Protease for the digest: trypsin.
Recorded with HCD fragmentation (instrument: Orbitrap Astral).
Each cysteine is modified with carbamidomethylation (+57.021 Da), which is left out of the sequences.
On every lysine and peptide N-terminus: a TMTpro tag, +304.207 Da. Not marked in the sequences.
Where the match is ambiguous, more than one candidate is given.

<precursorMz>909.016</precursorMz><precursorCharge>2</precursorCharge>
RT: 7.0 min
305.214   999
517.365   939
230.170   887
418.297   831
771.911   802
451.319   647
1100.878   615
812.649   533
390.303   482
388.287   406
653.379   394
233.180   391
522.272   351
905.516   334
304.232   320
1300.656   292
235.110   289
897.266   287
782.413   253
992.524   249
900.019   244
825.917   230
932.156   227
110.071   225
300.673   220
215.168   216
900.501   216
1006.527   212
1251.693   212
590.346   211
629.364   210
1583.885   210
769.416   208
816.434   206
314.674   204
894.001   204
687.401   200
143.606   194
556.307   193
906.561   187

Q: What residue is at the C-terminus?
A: Lysine [K].

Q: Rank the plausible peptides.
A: LVAEGNLYSDK (prob. 99%)

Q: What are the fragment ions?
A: 305.214 = cleaved tag, 517.365 = b2, 418.297 = b1, 451.319 = y1, 390.303 = a1, 653.379 = y3, 1300.656 = y9, 900.019 = parent-H2O²⁺, 900.501 = parent-NH3²⁺, 1251.693 = b9, 816.434 = y4

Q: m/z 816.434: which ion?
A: The annotation at m/z 816.434 is y4, which stands for the last 4 residues (YSDK), charge 1+.

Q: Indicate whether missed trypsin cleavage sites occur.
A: Count: 0.

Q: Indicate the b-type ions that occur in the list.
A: b1, b2 and b9.